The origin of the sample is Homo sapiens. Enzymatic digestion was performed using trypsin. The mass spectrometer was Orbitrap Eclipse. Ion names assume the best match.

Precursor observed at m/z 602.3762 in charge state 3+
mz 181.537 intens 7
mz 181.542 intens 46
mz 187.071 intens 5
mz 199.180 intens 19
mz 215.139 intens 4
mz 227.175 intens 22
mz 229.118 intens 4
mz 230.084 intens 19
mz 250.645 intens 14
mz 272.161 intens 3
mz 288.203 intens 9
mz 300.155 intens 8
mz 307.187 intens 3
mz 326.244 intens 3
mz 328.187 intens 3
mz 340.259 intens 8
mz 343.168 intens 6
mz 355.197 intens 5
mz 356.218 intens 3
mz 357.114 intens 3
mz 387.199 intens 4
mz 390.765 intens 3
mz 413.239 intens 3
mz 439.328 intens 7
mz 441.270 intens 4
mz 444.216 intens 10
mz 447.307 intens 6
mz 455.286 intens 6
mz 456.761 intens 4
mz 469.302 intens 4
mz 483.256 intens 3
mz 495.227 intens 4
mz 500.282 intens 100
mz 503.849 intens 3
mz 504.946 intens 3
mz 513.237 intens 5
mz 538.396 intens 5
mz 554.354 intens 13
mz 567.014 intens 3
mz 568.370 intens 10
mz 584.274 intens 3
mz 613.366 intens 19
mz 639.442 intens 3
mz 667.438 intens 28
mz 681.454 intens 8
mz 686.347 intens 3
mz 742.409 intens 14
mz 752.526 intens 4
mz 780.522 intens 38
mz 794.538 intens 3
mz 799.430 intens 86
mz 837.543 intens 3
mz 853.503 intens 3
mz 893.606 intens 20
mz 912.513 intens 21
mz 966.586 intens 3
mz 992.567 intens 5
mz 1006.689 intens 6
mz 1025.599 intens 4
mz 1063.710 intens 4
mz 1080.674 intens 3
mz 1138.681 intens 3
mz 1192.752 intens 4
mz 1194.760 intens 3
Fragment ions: 288.203 y2 +RL, 500.282 y4 +PD, 250.645 y4^2, 613.366 y5 +I, 307.187 y5^2, 742.409 y6 +E, 799.430 y7 +G, 912.513 y8 +L, 456.761 y8^2, 1025.599 y9 +L, 1138.681 y10 +L, 227.175 b2 +LL, 340.259 b3 +I, 439.328 b4 +V, 538.396 b5 +V, 667.438 b6 +E, 780.522 b7 +L, 893.606 b8 +L, 1006.689 b9 +L, 1063.710 b10 +G, 1192.752 b11 +E, 483.256 y4-17, 199.180 a2, 639.442 a6, 752.526 a7, 187.071 GE internal, 229.118 VE internal, 300.155 LGE internal, 326.244 LIV internal, 328.187 VVE internal, 356.218 ELL internal, 413.239 LLGE internal, 441.270 IVVE internal, 455.286 VELL internal, 469.302 ELLL internal
Call: LLIVVELLLGEIPDRL
Estimated probability: 99%
PTMs: none
Molecular formula: C85H149N19O23
Calculated mass: 1804.1074 Da
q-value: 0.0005
Protein match: 26S proteasome non-ATPase regulatory subunit 3 (PSMD3, O43242)
Residues: 331-346
Organism: Homo sapiens
Stretches of unproven order: P13-D14, R15-L16